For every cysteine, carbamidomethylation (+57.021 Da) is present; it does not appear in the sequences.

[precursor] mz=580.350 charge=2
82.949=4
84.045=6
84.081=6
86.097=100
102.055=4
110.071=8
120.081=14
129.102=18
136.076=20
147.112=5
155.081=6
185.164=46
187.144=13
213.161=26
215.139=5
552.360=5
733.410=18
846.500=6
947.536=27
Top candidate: VLTLSDVTAIK
How sure: 90%
Theoretical neutral mass: 1158.6860 Da | Bond coverage: 4 of 10 | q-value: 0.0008 | Neutral mass: 1158.685 Da | Order not fixed by the main ion series: V1-L2, S5-I10
Marked peaks:
82.949=4 <n/a>
84.045=6 <n/a>
84.081=6 <Imm-K-NH3>
86.097=100 <Imm-L/I>
102.055=4 <n/a>
110.071=8 <n/a>
120.081=14 <n/a>
129.102=18 <y1-H2O>
136.076=20 <n/a>
147.112=5 <y1>
155.081=6 <n/a>
185.164=46 <a2>
187.144=13 <internal LT-CO>
213.161=26 <b2>
215.139=5 <internal LT>
552.360=5 <n/a>
733.410=18 <y7>
846.500=6 <y8>
947.536=27 <y9>

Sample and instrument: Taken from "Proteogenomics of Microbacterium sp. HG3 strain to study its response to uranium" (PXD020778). Species of origin: Microbacterium sp. Sample conditions: strain: HG3. Digestion enzyme: trypsin. Which instrument? Q Exactive HF.